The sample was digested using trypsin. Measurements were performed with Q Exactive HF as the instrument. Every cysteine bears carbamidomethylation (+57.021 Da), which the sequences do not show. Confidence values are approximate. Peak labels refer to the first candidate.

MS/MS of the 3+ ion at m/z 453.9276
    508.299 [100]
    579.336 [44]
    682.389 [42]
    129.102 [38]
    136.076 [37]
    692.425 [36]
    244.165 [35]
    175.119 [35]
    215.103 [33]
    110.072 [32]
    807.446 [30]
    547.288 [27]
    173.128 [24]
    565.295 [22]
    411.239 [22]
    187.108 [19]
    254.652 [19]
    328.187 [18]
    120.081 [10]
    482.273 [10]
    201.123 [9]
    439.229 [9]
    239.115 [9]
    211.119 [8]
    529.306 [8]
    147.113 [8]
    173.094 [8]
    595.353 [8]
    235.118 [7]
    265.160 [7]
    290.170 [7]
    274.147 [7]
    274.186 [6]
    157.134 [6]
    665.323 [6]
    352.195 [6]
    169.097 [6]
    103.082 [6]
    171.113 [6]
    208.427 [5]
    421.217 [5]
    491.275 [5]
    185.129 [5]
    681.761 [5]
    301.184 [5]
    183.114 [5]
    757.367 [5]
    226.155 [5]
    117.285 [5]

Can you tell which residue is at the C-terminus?
Lysine (K).

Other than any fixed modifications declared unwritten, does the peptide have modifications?
The answer is no.

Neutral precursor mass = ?
The value is 1358.761 Da, the product of (m/z − 1.00728) and 3.

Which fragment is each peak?
y_1 = 147.113 | y_2 = 244.165 | y_4 = 482.273 | y_5 = 595.353 | y_6 = 682.389 | b_3 = 301.184 | b_5 = 565.295 | y_1-18 = 129.102 | y_2-18 = 226.155 | b_2-17 = 183.114 | b_5-18 = 547.288 | b_5-18^2 = 274.147 | int(ITH) = 352.195 | int(SITH) = 439.229 | immonium H = 110.072 | immonium Y = 136.076

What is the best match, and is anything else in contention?
KATYTISITHPK (prob. 0.99)

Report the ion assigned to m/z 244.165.
The annotation at m/z 244.165 is y_2, which stands for the last 2 residues (PK), charge 1+.

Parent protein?
Glutamyl aminopeptidase (ENPEP, Q07075), residues 240 to 251.

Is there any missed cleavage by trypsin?
Count: 1. Location: after K1.